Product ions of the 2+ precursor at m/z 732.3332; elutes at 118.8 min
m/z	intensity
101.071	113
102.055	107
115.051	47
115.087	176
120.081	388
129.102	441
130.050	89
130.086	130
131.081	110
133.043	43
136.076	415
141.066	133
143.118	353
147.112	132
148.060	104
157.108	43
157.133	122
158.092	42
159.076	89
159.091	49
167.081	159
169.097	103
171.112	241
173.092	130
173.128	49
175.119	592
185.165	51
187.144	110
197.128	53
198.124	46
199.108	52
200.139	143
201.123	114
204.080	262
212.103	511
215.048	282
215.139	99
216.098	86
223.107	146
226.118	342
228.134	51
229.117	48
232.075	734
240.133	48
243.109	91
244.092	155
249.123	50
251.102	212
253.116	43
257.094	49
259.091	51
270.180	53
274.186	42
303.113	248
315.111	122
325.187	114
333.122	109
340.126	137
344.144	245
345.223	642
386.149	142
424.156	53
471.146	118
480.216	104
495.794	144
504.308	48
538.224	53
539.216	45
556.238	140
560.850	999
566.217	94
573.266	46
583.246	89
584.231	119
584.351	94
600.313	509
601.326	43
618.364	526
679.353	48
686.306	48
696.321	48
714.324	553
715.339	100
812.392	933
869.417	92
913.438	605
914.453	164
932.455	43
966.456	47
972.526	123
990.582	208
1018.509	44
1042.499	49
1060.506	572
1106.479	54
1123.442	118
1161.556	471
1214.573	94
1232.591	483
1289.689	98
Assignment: AC(+57.02)ATFTPDYYVR
Confidence: 0.99
Theoretical neutral mass: 1462.6551 Da
Error: -2.2 ppm
Share of listed intensity explained: 38%
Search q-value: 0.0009
Precursor neutral mass: 1462.652 Da
Residues the ladder does not order: A1-C2
Fragment assignments:
| m/z | ion |
|---|---|
| 175.119 | y1 |
| 274.186 | y2 |
| 600.313 | y4 |
| 715.339 | y5 |
| 812.392 | y6 |
| 913.438 | y7 |
| 1060.506 | y8 |
| 1161.556 | y9 |
| 1232.591 | y10 |
| 232.075 | b2 |
| 303.113 | b3 |
| 157.108 | y1-H2O |
| 158.092 | y1-NH3 |
| 1042.499 | y8-H2O |
| 1214.573 | y10-H2O |
| 386.149 | b4-H2O |
| 204.080 | a2 |
| 315.111 | int(C(+57.02)AT-H2O) |
| 333.122 | int(C(+57.02)AT) |
| 539.216 | int(PDYY) |
| 120.081 | imm(F) |
| 133.043 | imm(C(cam)) |
| 136.076 | imm(Y) |

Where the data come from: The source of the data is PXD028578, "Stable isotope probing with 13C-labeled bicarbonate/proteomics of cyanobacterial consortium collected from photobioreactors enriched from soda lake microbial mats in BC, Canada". The specimen is from Phormidium sp. OSCR. Experimental condition: material: cell pellet; treatment: 13C-bicarbonate (2% 13C); setting: stirred photobioreactor, 16:8 h light:dark. The digestion used trypsin. Fragmentation: HCD; instrument: Q Exactive.